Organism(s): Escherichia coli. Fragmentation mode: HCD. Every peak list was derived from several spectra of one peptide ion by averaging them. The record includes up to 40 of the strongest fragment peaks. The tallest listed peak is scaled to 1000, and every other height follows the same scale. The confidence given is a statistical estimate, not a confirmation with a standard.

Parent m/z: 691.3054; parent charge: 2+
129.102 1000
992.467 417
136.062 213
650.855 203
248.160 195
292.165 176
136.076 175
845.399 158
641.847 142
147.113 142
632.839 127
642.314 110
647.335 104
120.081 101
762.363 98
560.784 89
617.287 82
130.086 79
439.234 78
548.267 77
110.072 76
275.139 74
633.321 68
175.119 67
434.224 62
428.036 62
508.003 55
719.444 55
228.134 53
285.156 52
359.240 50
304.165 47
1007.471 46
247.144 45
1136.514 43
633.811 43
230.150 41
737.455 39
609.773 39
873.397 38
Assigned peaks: {"y1": 147.113, "y2": 248.160, "y4": 434.224, "y5": 548.267, "y6": 647.335, "y7": 762.363, "y10^2": 609.773, "b2": 292.165, "b3": 439.234, "y1-H2O": 129.102, "y1-NH3": 130.086, "y2-H2O": 230.150, "y8-H3PO4": 845.399, "y9-H3PO4": 992.467, "y10-H3PO4^2": 560.784, "b2-NH3": 275.139, "prec-H3PO4^2": 642.314, "F immonium": 120.081, "Y immonium": 136.076}
Rank 1: YKFT[Phospho]DVNGETK
Confidence in the match: 99%
Calculated monoisotopic mass: 1380.5963 Da
Intensity explained: 67%
Source protein: DNA-binding protein StpA (stpA, P0ACG1)
Order not shown by the fragments: G8-E9